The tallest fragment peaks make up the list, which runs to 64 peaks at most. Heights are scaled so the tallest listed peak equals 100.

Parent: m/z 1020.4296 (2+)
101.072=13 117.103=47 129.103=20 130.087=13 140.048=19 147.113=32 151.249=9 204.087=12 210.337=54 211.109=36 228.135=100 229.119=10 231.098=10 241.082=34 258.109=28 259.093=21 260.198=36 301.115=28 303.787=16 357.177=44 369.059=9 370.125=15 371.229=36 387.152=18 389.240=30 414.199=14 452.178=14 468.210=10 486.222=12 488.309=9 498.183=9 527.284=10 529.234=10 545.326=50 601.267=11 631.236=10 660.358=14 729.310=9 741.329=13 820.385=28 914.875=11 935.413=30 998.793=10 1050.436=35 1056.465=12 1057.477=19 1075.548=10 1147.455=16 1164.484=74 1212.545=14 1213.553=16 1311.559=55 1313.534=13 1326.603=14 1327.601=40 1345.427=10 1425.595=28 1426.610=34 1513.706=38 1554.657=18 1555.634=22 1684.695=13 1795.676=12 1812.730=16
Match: VQEEENFNDDC[Carbamidomethyl]DGVELK (almost certain, 99%)
PTMs: carbamidomethylation on C11
Calculated monoisotopic mass: 2038.8426 Da
Precursor error: +1.0 ppm
Cleavages seen: 15 of 16
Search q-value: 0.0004
Identified fragments:
101.072	Q immonium
129.103	y1-H2O
130.087	y1-NH3
147.113	y1
211.109	b2-NH3
228.135	b2
229.119	int VE
231.098	int EE-CO
241.082	int EE-H2O
258.109	int QE
259.093	int EE
260.198	y2
357.177	b3
371.229	y3-H2O
387.152	int QEE
389.240	y3
468.210	y8 2+
486.222	b4
488.309	y4
545.326	y5
660.358	y6
729.310	b6
820.385	y7
935.413	y8
1050.436	y9
1147.455	y10-NH3
1164.484	y10
1311.559	y11
1425.595	y12
1426.610	y12 isotope
1554.657	y13
1795.676	y15-NH3
1812.730	y15

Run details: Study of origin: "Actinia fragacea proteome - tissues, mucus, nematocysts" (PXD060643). Sampled organism(s): Actinia fragacea. Sample details: extract: SDT buffer protein extract, trypsin digest. The protein sample was treated with trypsin for digestion. Instrument = Q Exactive HF; fragmentation = HCD.